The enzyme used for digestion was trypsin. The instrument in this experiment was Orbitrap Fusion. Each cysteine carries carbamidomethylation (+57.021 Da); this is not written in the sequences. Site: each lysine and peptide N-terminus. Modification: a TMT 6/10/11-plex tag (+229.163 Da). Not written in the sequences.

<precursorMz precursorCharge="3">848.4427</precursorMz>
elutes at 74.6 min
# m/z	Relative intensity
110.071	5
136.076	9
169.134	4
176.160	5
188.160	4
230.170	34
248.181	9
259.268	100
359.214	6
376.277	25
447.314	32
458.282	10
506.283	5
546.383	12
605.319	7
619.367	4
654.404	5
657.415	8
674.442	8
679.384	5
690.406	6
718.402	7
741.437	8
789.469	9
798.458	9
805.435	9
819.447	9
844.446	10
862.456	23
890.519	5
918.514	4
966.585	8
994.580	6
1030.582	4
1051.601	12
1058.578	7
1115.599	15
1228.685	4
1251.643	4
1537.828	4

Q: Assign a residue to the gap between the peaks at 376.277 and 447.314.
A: Peak-to-peak difference 71.037; matches alanine (A), residue mass 71.037.

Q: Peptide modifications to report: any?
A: Yes. Reportable: oxidation on M3 and oxidation on M13.

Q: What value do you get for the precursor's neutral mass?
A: Take the m/z, subtract 1.00728, multiply what remains by 3, and you get 2542.306 Da.

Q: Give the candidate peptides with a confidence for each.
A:
1. LDM(+15.99)LSGPVGIYDM(+15.99)TDQVAK 99%

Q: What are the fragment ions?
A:
immonium Y 136.076
intact tag 230.170
y1 376.277
y2 447.314
b2 458.282
y3 546.383
b3 605.319
b4-CH4SO 654.404
y4-NH3 657.415
y4 674.442
a4 690.406
b4 718.402
b5-CH4SO 741.437
y5 789.469
b6-CH4SO 798.458
b5 805.435
b6-H2O 844.446
b6 862.456
y6 890.519
b8-CH4SO 994.580
a8 1030.582
b9-CH4SO 1051.601
b8 1058.578
b9 1115.599
b10 1228.685
y9-CH4SO 1251.643